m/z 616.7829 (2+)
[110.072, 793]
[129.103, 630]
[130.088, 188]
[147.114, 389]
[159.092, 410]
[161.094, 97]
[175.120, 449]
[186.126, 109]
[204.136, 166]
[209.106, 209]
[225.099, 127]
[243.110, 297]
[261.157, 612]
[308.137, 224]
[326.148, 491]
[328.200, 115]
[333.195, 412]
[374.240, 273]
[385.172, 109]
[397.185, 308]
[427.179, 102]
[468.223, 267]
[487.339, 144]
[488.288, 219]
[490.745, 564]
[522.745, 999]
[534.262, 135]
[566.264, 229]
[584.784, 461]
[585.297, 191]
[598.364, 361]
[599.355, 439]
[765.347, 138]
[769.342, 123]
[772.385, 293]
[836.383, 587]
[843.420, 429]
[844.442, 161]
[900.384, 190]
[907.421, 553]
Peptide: TSHAAMPGM[+15.9949]WK, probability 70% / TSHAAM[+15.9949]PGMWK, probability 25%
Same sequence; the site is what is uncertain.
From protein: Hexuronate transporter (DEACI_1743, A0A8S0WHB7); Protein positions: 223-233; Taxon: Acididesulfobacillus acetoxydans; Neutral mass: 1231.551 Da
Annotation under the best match: 110.072 = Imm-H; 129.103 = y1-18; 130.088 = y1-17; 147.114 = y1; 159.092 = Imm-W; 161.094 = a2; 209.106 = internal HA; 225.099 = internal SH; 308.137 = b3-18; 326.148 = b3; 333.195 = y2; 397.185 = b4; 468.223 = b5; 490.745 = y9-64^2; 522.745 = y9^2; 534.262 = y10-64^2; 566.264 = y10^2; 584.784 = parent-64^2; 765.347 = y6; 772.385 = y7-64; 836.383 = y7; 843.420 = y8-64; 900.384 = b9; 907.421 = y8

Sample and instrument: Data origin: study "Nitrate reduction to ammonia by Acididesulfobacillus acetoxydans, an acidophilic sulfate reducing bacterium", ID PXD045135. The sample analysed here came from Acididesulfobacillus acetoxydans. Recorded for this sample: strain: DSM 29876; material: cells; medium: anoxic basal medium with glycerol and yeast extract; time: mid-exponential phase; treatment: nitrate as electron acceptor (20 mM nitrate). Proteolytic enzyme: trypsin. How were the spectra acquired? On Orbitrap Exploris 480, using HCD.